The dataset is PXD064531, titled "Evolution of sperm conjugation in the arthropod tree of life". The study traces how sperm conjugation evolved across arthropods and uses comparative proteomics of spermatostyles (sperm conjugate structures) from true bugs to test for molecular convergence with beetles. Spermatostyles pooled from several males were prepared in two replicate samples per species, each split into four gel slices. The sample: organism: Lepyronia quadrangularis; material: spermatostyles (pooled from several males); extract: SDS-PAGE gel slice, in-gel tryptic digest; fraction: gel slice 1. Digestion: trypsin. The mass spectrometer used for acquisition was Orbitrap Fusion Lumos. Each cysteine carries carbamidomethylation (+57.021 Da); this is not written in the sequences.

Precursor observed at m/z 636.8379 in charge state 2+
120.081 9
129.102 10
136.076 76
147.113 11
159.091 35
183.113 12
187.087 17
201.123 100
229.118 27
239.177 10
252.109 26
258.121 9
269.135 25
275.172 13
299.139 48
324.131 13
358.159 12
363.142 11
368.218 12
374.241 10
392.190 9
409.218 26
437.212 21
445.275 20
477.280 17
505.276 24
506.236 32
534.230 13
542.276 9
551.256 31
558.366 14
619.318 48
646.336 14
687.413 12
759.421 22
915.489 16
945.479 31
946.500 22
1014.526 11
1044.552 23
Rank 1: DIEDLELAVQK
Probability correct: 99%
Other possibilities: none
Mods: none
Share of listed intensity explained: 28%
Bonds covered: 8 of 10
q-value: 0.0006
Observed mass: 1271.661 Da
Order not fixed by the main ion series: D1-I2, D4-L5
Assignments:
120.081 9 unknown
129.102 10 y1-H2O
136.076 76 unknown
147.113 11 y1
159.091 35 unknown
183.113 12 unknown
187.087 17 unknown
201.123 100 a2
229.118 27 b2
239.177 10 unknown
252.109 26 unknown
258.121 9 unknown
269.135 25 unknown
275.172 13 y2
299.139 48 unknown
324.131 13 unknown
358.159 12 b3
363.142 11 unknown
368.218 12 unknown
374.241 10 y3
392.190 9 unknown
409.218 26 unknown
437.212 21 unknown
445.275 20 y4
477.280 17 unknown
505.276 24 unknown
506.236 32 unknown
534.230 13 unknown
542.276 9 unknown
551.256 31 unknown
558.366 14 y5
619.318 48 unknown
646.336 14 unknown
687.413 12 y6
759.421 22 unknown
915.489 16 unknown
945.479 31 unknown
946.500 22 unknown
1014.526 11 unknown
1044.552 23 y9